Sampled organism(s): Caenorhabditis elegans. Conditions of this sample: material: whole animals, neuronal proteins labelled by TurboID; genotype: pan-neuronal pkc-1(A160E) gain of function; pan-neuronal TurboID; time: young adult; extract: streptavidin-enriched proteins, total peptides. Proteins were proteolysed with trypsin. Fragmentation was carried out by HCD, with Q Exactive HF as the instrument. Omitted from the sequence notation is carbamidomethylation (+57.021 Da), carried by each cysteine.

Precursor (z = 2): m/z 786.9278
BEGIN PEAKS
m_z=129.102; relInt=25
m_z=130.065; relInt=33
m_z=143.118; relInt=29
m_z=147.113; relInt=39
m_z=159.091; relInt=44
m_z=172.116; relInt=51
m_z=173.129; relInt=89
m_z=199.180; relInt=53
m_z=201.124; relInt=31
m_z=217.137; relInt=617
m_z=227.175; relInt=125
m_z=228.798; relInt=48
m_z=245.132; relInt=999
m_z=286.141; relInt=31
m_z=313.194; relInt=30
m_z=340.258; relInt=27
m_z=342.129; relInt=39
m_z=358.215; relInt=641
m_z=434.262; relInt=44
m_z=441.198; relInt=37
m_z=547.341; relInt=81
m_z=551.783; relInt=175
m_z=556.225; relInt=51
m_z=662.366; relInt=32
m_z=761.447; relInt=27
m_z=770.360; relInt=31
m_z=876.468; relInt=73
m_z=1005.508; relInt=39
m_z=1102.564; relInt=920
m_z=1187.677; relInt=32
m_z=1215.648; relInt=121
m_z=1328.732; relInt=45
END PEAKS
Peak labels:
mz,ion
147.113,y1
434.262,y4
547.341,y5
662.366,y6
761.447,y7
876.468,y8
1005.508,y9
1102.564,y10
551.783,y10++
1215.648,y11
1328.732,y12
245.132,b2
358.215,b3
129.102,y1-H2O
217.137,a2
199.180,IL-CO internal
227.175,IL internal
340.258,ILL internal
342.129,PED internal
441.198,PEDV internal
556.225,PEDVD internal
Possible sequences:
1. MILLPEDVDLTSVK (99%)
Modifications: none
Calculated mass: 1571.8480 Da
Explained intensity: 90%
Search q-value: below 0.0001
From protein: Heat shock protein Hsp-16.48/Hsp-16.49 (hsp-16.48, P02513)
Position in protein: 99-112
Organism: Caenorhabditis elegans